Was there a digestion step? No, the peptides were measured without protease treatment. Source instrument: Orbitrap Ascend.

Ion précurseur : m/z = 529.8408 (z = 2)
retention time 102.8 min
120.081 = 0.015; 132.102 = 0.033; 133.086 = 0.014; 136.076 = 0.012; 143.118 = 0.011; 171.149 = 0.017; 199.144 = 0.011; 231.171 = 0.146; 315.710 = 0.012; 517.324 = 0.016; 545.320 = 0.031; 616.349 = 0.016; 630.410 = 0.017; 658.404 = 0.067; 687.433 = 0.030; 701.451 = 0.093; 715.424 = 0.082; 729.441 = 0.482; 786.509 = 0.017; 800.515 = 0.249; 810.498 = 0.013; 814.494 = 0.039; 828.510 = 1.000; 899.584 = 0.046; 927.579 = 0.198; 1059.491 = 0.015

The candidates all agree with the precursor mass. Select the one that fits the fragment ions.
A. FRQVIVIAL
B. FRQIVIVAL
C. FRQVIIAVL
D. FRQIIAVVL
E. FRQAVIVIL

Best fit: D
Tally of matched b and y ions: 2 for A, 3 for B, 4 for C, 7 for D and 4 for E.

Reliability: very high
Assignments: immonium F (120.08), y1 (132.10), internal VV-CO (171.15), internal VV (199.14), y2 (231.17), a4 (517.32), b4 (545.32), a5 (630.41), b5 (658.40), a6 (701.45), b6 (729.44), a7 (800.52), b7-H2O (810.50), b7 (828.51), a8 (899.58), b8 (927.58)